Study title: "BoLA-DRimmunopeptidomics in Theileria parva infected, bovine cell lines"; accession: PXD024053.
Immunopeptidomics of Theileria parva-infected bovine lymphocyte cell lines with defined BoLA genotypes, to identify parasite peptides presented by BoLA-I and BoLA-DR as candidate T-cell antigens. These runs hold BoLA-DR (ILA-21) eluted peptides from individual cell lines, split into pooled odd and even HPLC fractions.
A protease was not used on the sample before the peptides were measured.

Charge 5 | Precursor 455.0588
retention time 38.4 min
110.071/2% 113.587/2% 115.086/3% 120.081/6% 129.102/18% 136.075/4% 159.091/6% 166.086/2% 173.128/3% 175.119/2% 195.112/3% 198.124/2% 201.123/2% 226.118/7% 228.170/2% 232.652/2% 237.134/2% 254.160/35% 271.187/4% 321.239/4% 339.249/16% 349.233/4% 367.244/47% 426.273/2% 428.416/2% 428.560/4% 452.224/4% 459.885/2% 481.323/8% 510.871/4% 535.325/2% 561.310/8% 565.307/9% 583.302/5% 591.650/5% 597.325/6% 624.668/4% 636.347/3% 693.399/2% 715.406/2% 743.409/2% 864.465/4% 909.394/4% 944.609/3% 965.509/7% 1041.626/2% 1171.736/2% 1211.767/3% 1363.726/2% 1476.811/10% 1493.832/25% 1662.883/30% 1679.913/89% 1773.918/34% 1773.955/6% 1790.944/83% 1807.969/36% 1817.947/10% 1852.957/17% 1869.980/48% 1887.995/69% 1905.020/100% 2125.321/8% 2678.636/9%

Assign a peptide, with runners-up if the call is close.
RPIPQWIRMKTGNKIRYN
Confidence: confident, 99%

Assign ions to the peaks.
imm Y 136.08, imm W 159.09, b3-H2O(2+) 175.12, internal PQ-CO 198.12, internal PQ 226.12, b4(2+) 232.65, b2-NH3 237.13, b2 254.16, a3 339.25, b3-H2O 349.23, b3 367.24, y3 452.22, y4 565.31, y5 693.40, y7 864.47, y8 965.51, y11-NH3 1363.73, y12-NH3 1476.81, y12 1493.83, y13-NH3 1662.88, y13 1679.91, y14-NH3 1790.94, y14 1807.97, y15-NH3 1888.00, y15 1905.02

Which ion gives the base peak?
It is y15 at m/z 1905.020: the last 15 residues (PQWIRMKTGNKIRYN), charge 1+.

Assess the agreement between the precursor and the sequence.
The error is -0.3 ppm, given a calculated m/z of 455.0589.

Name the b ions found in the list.
b2, b3 and b4.